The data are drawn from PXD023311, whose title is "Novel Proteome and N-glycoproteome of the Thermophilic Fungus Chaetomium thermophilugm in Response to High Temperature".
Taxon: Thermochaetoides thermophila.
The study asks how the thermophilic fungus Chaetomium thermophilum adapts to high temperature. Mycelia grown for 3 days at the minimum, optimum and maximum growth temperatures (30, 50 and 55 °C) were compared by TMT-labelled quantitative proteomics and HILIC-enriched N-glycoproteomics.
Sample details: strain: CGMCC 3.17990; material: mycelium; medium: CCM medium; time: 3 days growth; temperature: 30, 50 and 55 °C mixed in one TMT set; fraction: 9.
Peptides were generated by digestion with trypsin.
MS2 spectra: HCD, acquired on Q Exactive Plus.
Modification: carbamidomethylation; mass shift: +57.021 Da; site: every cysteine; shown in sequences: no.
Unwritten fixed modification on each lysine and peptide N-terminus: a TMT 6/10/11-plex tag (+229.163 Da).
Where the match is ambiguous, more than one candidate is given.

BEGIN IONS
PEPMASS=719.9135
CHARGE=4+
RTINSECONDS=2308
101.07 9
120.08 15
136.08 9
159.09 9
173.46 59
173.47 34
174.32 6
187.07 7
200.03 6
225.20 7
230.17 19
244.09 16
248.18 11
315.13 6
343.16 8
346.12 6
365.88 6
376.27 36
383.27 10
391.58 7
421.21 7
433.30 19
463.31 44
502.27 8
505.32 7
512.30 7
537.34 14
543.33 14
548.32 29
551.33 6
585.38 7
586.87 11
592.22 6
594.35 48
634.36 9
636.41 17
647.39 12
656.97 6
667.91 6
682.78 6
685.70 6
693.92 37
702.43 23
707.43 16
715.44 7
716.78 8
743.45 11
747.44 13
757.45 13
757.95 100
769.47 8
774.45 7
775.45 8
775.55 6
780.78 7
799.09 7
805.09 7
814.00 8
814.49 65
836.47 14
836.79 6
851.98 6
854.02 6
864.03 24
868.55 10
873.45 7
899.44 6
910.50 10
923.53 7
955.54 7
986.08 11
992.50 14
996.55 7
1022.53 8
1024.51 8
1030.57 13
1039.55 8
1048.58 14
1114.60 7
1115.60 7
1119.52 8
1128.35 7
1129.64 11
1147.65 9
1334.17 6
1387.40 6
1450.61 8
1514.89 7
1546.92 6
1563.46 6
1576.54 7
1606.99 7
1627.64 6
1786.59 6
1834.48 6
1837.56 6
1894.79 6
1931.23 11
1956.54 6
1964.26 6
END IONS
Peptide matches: {"KPFIEVVDQIVQDAELMSK": "99%"}
Formula: C122[13C]12H221N26[15N]3O37S
Mass error: -3.1 ppm
Matched intensity: 39%
Backbone bonds with an ion: 13 of 18
Protein: Uncharacterized protein (CTHT_0028790, G0S7T9)
Organism: Chaetomium thermophilum
Order taken from the database: K1-E5, D13-A14
Identified fragments:
immonium Q	101.07
immonium F	120.08
cleaved tag	230.17
int(QDA)	315.13
int(VDQ)	343.16
y1	376.27
y2	463.31
b5++	537.34
b6++	586.87
y3	594.35
b7++	636.41
b8++	693.92
y4	707.43
b9++	757.95
b10++	814.49
y5	836.47
b11++	864.03
y7	1022.53
b9	1514.89